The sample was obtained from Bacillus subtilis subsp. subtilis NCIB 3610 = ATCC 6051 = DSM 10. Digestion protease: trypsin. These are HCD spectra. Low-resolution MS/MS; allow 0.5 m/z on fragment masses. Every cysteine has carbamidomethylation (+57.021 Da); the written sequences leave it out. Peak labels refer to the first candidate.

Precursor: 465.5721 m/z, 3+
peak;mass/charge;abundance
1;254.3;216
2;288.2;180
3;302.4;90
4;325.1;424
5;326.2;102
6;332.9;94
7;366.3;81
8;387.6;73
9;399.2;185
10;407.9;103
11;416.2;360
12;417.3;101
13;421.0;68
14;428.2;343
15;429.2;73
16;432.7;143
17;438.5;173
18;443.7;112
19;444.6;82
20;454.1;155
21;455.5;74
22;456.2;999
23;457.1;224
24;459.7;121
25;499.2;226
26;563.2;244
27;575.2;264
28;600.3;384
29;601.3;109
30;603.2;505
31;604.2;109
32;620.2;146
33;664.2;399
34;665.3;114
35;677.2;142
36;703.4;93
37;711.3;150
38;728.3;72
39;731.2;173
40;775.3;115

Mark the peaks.
456.2 → b4+
603.2 → b5+
325.1 → b3+
664.2 → y5+
416.2 → y3+
563.2 → y4+
457.1 → b4+ isotope
399.2 → y3-NH3+
288.2 → y2+
731.2 → b6+
620.2 → y10++
459.7 → prec-H2O+++
665.3 → y5+ isotope
604.2 → b5+ isotope
417.3 → y3+ isotope
332.9 → y5++
302.4 → b5++
366.3 → b6++
387.6 → y6-H2O++

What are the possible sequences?
RPAMFQTM[Oxidation]QLR
Estimated probability: 99%
Also possible: none

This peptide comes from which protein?
Aspartate--tRNA(Asp/Asn) ligase (aspS, O32038), residues 137 to 147.

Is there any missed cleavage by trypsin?
None present.

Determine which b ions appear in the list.
b3, b4, b5 and b6.